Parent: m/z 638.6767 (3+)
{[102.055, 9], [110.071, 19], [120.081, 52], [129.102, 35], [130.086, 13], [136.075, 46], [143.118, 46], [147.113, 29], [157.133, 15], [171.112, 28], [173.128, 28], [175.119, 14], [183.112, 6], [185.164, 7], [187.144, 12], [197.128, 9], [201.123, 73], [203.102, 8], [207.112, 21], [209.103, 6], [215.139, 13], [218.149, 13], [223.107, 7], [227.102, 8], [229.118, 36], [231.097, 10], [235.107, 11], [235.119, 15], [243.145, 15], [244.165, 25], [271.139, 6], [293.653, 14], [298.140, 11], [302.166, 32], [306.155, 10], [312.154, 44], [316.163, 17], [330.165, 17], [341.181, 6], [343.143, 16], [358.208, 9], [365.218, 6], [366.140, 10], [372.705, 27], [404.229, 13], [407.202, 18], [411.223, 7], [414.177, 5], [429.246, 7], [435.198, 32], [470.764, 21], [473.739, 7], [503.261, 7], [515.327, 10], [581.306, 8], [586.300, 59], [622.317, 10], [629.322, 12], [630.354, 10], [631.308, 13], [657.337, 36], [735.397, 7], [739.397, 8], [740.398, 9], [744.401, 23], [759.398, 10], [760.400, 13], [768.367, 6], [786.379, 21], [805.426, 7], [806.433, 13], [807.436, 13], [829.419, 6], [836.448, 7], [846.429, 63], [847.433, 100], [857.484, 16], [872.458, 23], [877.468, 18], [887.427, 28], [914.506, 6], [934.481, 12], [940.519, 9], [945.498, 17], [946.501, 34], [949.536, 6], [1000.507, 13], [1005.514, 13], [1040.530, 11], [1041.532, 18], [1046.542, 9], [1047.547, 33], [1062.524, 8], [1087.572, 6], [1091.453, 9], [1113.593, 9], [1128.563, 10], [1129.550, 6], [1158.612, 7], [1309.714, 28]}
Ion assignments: y1 147.113 | y2 244.165 | y3 358.208 | y5 586.300 | y5++ 293.653 | y6 657.337 | y7 786.379 | y8 887.427 | y9 1000.507 | y10 1113.593 | y12 1309.714 | y16++ 872.458 | b2 171.112 | b9 914.506 | y1-H2O 129.102 | y1-NH3 130.086 | y3-NH3 341.181 | y7-H2O 768.367 | a2 143.118 | APE internal 298.140 | AHP internal 306.155 | PMN internal 343.143 | APMN internal 414.177 | PEAH internal 435.198 | imm(E) 102.055 | imm(H) 110.071
What it could be:
* VAPEAHPVLLTEAPMNPK: 99%
Modifications: none; Calculated mass: 1913.0081 Da; Precursor mass error: +0.1 ppm; Precursor neutral mass: 1913.008 Da

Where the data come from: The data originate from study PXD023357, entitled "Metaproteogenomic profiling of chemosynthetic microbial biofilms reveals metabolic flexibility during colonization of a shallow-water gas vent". Digested with trypsin.